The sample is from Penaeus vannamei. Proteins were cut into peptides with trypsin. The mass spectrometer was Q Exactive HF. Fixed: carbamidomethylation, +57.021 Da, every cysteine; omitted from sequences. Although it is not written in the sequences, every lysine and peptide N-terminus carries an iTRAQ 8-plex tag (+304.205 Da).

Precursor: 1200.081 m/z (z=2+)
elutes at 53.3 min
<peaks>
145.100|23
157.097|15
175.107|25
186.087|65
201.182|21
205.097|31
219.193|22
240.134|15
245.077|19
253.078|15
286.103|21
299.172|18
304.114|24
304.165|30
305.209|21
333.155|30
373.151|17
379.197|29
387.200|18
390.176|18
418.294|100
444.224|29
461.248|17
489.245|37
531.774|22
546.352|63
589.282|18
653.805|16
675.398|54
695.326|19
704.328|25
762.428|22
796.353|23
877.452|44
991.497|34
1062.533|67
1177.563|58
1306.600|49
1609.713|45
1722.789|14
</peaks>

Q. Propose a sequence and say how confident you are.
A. LQESDNADETSDLIGQFGVG (confidence 0.99)

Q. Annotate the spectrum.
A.
175.107 y2+
379.197 y4+
418.294 b1+
546.352 b2+
675.398 b3+
762.428 b4+
877.452 b5+
991.497 b6+
1062.533 b7+
1177.563 b8+
1306.600 b9+
1609.713 b12+
1722.789 b13+
157.097 y2-H2O+
186.087 int NA
205.097 int FG
245.077 int DE
286.103 int TSD-H2O
299.172 int IGQ
304.114 int TSD
304.165 int FGV
333.155 int GQF
390.176 int GQFG
305.209 whole tag

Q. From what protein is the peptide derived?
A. Heat shock protein 83 (GRP94, A0A1R7T362), residues 179 to 198 (other genes whose proteins hold it: 1).